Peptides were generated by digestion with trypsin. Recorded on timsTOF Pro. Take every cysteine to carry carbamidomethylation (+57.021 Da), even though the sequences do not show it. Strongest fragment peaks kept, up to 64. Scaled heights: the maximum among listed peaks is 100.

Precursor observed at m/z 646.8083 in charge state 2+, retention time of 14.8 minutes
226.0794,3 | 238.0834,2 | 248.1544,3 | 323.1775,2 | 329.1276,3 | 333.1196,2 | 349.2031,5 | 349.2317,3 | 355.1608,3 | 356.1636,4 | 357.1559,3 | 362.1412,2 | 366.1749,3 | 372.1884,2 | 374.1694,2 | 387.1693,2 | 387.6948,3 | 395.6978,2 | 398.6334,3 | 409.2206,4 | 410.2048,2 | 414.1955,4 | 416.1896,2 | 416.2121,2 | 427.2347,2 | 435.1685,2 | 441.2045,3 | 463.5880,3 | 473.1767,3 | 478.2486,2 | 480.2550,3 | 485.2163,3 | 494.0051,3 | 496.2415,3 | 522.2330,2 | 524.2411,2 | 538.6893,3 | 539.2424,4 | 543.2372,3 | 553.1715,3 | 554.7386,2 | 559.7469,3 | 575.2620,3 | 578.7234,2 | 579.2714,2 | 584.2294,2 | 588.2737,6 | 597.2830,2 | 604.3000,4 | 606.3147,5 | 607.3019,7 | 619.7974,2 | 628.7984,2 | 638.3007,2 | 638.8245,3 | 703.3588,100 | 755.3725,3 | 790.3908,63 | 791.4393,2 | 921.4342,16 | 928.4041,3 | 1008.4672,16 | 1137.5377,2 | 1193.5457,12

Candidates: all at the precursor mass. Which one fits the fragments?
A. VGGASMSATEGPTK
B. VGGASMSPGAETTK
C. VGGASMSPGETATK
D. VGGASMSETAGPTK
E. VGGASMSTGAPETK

B

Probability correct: 99%
Peak identities: 349.2031 is y3; 478.2486 is y4; 606.3147 is y6; 703.3588 is y7; 790.3908 is y8; 395.6978 is y8^2; 921.4342 is y9; 1008.4672 is y10; 1193.5457 is y13; 597.2830 is y13^2; 372.1884 is b5; 588.2737 is y13-H2O^2; 485.2163 is b6-H2O; 638.3007 is p-NH3^2; 355.1608 is internal PGAE